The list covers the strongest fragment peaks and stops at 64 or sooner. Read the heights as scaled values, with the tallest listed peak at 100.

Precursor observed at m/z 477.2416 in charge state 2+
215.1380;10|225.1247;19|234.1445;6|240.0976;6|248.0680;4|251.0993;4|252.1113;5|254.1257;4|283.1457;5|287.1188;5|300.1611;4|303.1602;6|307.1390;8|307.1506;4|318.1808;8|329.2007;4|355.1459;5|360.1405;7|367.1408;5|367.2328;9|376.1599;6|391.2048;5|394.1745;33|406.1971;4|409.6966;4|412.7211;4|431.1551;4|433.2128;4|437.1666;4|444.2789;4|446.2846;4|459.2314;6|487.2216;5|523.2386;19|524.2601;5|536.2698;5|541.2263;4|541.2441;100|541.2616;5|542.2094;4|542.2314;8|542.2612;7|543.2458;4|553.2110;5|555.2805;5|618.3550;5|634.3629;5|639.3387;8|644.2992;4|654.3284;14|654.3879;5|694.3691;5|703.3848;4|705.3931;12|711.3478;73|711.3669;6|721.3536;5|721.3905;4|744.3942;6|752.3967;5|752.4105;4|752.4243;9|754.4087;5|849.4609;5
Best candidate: ELGIFSC[Carbamidomethyl]K (almost certain)
Mods: carbamidomethylation on C7 | Molecular formula: C42H68N10O13S | Mass error: -0.2 ppm | Share of listed intensity explained: 53% | Bond coverage: 6 of 7 | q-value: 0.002 | Protein: Aminopeptidase (NEF87_002582, A0ABY6HVA7) | Organism: Candidatus Lokiarchaeum | Measured neutral mass: 952.469 Da | Order not fixed by the main ion series: C7-K8
Interpreted peaks:
mz,ion
215.14,a2
225.12,b2-H2O
248.07,int SC[Carbamidomethyl]
300.16,b3
307.14,y2
318.18,int GIF
376.16,y3-H2O
394.17,y3
412.72,y7^2
523.24,y4-H2O
541.24,y4
654.33,y5
711.35,y6

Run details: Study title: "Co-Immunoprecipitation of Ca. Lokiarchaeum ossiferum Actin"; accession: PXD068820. Organism: Candidatus Lokiarchaeum ossiferum. enzyme=trypsin. The instrument used was timsTOF HT.